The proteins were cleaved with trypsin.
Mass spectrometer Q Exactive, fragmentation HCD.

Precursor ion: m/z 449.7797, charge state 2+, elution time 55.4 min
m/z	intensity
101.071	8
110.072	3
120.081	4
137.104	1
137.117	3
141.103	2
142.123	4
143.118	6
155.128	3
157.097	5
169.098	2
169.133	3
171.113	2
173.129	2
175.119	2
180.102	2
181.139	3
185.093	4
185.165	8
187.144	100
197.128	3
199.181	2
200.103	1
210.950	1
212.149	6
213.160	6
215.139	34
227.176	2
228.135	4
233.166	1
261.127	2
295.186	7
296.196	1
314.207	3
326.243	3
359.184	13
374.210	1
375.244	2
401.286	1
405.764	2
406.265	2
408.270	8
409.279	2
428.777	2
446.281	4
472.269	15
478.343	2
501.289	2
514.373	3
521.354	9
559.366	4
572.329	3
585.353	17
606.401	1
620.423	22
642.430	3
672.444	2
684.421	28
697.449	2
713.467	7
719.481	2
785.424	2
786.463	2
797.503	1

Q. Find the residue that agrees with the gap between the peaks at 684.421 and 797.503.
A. gap=113.082; residue=leucine or isoleucine (L/I); residue mass=113.084

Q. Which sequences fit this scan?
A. TLVLLM[+15.9949]GK[+8.0142], very strong, 99%

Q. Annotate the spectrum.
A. y1 155.13, y2 212.15, y3 359.18, y4 472.27, y5 585.35, y6 684.42, y7 797.50, b2 215.14, b3 314.21, y1-H2O 137.12, y3-CH4SO 295.19, y4-CH4SO 408.27, y5-CH4SO 521.35, y6-CH4SO 620.42, b2-H2O 197.13, b3-H2O 296.20, b4-H2O 409.28, a2 187.14, internal LV-CO 185.17, internal LL-CO 199.18, internal LV 213.16, internal LL 227.18, internal LM[+15.9949] 261.13, internal LVL 326.24, internal LLM[+15.9949] 374.21

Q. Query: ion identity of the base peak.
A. Ion a2 is the peak at m/z 187.144: the first 2 residues (TL), charge 1+, minus CO.